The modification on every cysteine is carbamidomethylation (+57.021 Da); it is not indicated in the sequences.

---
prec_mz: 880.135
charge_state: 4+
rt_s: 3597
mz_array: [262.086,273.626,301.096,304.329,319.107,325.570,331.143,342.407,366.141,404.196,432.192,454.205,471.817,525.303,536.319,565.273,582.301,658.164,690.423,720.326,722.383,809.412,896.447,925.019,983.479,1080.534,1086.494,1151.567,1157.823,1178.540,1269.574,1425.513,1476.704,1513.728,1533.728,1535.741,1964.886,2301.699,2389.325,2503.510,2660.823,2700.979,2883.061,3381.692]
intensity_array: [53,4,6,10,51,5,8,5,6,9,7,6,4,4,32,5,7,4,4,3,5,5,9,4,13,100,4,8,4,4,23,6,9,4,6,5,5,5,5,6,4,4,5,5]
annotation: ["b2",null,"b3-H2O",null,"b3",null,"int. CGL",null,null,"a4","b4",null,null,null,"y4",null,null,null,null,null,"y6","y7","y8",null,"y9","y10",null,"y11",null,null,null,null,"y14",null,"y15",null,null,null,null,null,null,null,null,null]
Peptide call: TCGLCGTYNHNSNDDFKGPNNAPSSSADTFLR [fairly confident, 90%]
PTMs: only the fixed ones | Formula: C145H217N45O54S2 | Matched intensity: 66% | Measured neutral mass: 3516.511 Da

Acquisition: Cleaved with trypsin. Instrument | Q Exactive.